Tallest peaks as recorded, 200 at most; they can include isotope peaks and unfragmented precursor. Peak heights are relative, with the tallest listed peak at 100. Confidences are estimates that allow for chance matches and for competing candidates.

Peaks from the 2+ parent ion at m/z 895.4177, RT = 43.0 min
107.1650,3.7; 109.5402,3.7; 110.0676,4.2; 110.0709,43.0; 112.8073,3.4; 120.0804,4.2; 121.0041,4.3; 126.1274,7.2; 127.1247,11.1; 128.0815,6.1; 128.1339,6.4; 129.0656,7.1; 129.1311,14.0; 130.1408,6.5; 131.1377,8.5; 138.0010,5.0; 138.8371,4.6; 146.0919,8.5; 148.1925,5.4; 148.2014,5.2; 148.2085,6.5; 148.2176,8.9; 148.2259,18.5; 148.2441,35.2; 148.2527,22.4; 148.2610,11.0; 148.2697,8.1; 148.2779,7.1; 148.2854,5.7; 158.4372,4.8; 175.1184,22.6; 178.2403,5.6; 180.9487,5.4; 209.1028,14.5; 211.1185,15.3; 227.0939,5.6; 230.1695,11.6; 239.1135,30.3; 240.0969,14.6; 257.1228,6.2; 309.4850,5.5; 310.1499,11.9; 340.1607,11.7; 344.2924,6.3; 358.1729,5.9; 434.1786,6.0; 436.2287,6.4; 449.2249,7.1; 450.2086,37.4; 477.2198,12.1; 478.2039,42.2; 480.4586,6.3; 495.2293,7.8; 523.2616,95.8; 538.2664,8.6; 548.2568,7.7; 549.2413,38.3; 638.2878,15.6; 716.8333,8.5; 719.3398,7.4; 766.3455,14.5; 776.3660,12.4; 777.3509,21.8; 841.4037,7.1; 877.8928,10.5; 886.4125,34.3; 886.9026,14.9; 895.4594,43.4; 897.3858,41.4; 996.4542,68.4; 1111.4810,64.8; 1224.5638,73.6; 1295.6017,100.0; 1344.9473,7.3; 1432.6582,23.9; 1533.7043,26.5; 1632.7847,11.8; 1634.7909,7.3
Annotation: [(110.0709, "Imm-H"), (120.0804, "Imm-F"), (126.1274, "reporter"), (127.1247, "reporter"), (128.1339, "reporter"), (129.1311, "reporter"), (130.1408, "reporter"), (131.1377, "reporter"), (175.1184, "y1"), (209.1028, "internal HA"), (239.1135, "b2-H2O"), (240.0969, "b2-NH3"), (257.1228, "b2"), (310.1499, "internal THA"), (340.1607, "b3-H2O"), (358.1729, "b3"), (436.2287, "y3"), (477.2198, "b4-H2O"), (478.2039, "b4-NH3"), (495.2293, "b4"), (523.2616, "y4"), (548.2568, "b5-H2O"), (549.2413, "b5-NH3"), (638.2878, "y5"), (716.8333, "y12++"), (766.3455, "y6"), (776.3660, "b7-H2O"), (777.3509, "b7-NH3"), (886.4125, "precursor-H2O++"), (886.9026, "precursor-NH3++"), (897.3858, "y7"), (996.4542, "y8"), (1111.4810, "y9"), (1224.5638, "y10"), (1295.6017, "y11"), (1432.6582, "y12"), (1533.7043, "y13")]
Possible peptides:
1. QQTHALDVMQDSFNR - 99%
Mods: none | Monoisotopic mass: 1788.8213 Da | Mass error: -0.3 ppm | Bonds covered: 12 of 14 | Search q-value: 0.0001 | Protein: Clusterin (CLU, A0ABI7ZKA1) | Protein positions: 178-192 | Observed mass: 1788.821 Da | Order taken from the database: F13-N14

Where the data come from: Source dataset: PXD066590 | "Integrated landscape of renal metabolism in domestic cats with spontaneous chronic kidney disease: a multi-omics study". The biological source of the sample is Felis catus. The sample: material: kidney cortex. The protease here was trypsin. Mass spectrometer used: Orbitrap Fusion Lumos.